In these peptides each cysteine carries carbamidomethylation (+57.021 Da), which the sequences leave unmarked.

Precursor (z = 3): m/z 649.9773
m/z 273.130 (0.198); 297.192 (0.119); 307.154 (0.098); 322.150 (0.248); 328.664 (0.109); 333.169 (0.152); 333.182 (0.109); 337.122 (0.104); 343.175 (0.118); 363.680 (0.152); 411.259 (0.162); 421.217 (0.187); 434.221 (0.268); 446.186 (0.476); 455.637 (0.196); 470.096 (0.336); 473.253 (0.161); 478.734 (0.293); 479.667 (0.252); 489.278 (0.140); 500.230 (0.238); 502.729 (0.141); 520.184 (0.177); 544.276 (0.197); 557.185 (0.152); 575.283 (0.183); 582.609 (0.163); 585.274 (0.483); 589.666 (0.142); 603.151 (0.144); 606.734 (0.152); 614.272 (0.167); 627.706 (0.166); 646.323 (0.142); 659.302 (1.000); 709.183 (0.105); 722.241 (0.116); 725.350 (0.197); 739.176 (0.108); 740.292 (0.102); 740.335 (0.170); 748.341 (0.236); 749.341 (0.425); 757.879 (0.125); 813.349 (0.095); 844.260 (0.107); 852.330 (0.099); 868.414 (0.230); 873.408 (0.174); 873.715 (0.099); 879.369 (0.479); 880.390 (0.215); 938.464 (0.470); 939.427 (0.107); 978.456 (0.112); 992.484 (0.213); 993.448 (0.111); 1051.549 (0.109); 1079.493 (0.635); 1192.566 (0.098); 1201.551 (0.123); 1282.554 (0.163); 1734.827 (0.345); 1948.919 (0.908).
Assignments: 273.130 is b5²⁺; 333.169 is b3-H2O; 333.182 is y3; 411.259 is internal PLSL; 446.186 is internal HGHN; 478.734 is b9²⁺; 585.274 is y5; 659.302 is b6; 748.341 is y6; 879.369 is y7; 938.464 is b9-H2O; 939.427 is b9-NH3; 1051.549 is b10-H2O; 1079.493 is y9; 1192.566 is y10; 1734.827 is y15
Candidates, best first:
* NVHGHNPLSLMYHDASR (prob. 0.99)
Formula: C83H126N28O25S; Calculated mass: 1946.9170 Da; Bond coverage: 10 of 16; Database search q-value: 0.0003; Source protein: Thymidine kinase 2, mitochondrial (Tk2, Q9R088); Protein positions: 93-109; Protein's organism: Mus musculus; Neutral mass: 1946.910 Da; Order not shown by the fragments: N1-V2, H3-H5, H13-D14, A15-R17

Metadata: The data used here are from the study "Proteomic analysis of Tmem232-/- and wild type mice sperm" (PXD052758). Organism of origin: Mus musculus. Experimental condition: material: sperm from caudal epididymis; time: 8 weeks old; multiplexed genotypes: Tmem232 knockout and wild type. Protease used: trypsin. Measurements were performed with timsTOF Pro as the instrument. These are deconvoluted peaks, so an ion of higher charge, the precursor included, can appear at its 1+ m/z.